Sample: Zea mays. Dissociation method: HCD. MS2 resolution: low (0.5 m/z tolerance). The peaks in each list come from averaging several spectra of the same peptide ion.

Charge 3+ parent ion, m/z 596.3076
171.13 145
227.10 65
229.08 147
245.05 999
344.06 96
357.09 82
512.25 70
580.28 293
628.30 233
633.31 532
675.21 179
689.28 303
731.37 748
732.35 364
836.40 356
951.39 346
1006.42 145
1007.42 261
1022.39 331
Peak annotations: y11(2+) at 580.28, b6 at 628.30, y7 at 689.28, y8 or b8 at 836.40, y9 or b9 at 951.39, y10 at 1022.39
Call: KGVETLHADFGESAIGR [fairly high]
PTMs: none | Theoretical neutral mass: 1785.9010 Da | Cleavages seen: 3 of 16 | Order not shown by the fragments: K1-L6, A8-F10, G11-R17